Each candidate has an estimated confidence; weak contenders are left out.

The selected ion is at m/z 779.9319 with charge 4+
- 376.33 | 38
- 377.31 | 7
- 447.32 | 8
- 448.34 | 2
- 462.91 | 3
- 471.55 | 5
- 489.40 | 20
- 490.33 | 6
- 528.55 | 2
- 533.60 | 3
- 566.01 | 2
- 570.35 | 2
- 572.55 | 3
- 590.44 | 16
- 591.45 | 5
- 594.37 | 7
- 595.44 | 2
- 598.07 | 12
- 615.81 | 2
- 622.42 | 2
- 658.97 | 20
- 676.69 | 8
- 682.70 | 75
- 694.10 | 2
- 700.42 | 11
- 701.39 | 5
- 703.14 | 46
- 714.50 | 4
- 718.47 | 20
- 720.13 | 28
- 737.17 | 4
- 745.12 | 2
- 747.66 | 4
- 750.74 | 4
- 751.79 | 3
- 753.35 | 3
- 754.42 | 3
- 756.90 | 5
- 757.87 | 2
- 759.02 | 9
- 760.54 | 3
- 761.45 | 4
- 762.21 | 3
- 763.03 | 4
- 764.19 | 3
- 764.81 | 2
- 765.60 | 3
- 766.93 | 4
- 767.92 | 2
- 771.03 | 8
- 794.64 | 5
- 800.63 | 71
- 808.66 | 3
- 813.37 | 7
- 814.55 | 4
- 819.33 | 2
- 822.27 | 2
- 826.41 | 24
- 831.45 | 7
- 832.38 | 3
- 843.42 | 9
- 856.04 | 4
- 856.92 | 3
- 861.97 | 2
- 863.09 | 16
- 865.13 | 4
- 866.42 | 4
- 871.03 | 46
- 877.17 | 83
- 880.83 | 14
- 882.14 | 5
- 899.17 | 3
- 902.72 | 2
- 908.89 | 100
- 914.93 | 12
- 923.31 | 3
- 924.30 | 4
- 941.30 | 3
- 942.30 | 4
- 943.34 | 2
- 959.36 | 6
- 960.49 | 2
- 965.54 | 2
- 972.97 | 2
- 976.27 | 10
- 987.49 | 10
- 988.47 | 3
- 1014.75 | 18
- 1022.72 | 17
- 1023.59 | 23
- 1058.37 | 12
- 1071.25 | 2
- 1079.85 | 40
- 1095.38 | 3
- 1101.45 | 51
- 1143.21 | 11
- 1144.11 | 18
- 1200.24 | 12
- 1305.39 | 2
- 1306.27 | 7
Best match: [+229.1629]-DVRPAPAEEPLPDDNQAIQLQTLK[+229.1629]
Probability: 99%
Runners-up: none
Precursor error: +2.1 ppm
Share of listed intensity explained: 22%
Bond coverage: 8 of 23
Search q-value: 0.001
Species: Homo sapiens
Precursor neutral mass: 3115.698 Da
Annotated peaks: 376.33 -> y1; 489.40 -> y2; 590.44 -> y3; 718.47 -> y4; 598.07 -> b9++; 703.14 -> b11++; 987.49 -> b16++; 1079.85 -> b18++; 1200.24 -> b20++; 700.42 -> y4-H2O; 377.31 -> y1 isotope; 490.33 -> y2 isotope; 591.45 -> y3 isotope; 701.39 -> y4-H2O isotope

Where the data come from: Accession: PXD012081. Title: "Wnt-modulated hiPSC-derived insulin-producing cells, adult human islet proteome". The sample originates from Homo sapiens. Recorded for this sample: run type: fraction series; material: hiPSC-derived pancreatic endocrine cells and adult pancreatic islets (mixed in TMT pool); extract: basic pH reversed-phase peptide fraction. The sample was digested using trypsin. Spectra from Orbitrap Fusion, fragmentation method CID. Expect fragment mass errors of up to 0.5 m/z.